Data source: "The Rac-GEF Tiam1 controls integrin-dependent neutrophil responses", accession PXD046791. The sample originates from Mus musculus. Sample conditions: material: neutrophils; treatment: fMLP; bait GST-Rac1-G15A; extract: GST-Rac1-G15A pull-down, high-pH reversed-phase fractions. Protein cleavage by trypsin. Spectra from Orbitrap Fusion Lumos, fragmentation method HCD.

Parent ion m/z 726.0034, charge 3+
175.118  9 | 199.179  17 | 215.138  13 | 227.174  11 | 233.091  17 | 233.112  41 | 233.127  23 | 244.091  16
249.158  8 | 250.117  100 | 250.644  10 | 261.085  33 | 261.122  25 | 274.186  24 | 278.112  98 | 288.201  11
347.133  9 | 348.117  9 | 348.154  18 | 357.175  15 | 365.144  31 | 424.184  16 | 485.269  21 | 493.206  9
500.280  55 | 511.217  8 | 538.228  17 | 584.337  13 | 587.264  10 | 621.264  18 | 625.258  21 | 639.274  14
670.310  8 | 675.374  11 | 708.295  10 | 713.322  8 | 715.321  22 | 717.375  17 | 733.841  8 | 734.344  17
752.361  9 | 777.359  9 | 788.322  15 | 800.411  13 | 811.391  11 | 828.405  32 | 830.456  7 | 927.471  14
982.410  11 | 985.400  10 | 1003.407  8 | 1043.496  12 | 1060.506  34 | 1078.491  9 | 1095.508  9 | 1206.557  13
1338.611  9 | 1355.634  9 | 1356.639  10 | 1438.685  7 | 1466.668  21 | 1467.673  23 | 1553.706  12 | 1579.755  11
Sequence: NYSPYYNTIDDLKDQIVD
Conf.: very strong
Modified residues: none
Molecular formula: C97H142N22O35
Matched intensity: 49%
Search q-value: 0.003
Source protein: Keratin, type I cytoskeletal 9 (KRT9, P35527)
Taxon: Homo sapiens
Residues the ladder does not order: N1-Y2, P4-Y5, N7-T8, K13-I16, V17-D18
Annotated peaks: 233.112 is y2; 250.117 is a2; 261.085 is b2-NH3; 278.112 is b2; 347.133 is b3-H2O; 348.117 is b3-NH3; 348.154 is internal YSP; 357.175 is internal DQI; 365.144 is b3; 424.184 is internal PYY; 485.269 is internal LKDQ; 511.217 is internal YSPY; 538.228 is internal PYYN; 625.258 is b5; 639.274 is internal PYYNT; 717.375 is y6; 752.361 is internal PYYNTI; 788.322 is b6; 830.456 is y7; 927.471 is y8-H2O; 985.400 is b8-H2O; 1003.407 is b8; 1060.506 is y9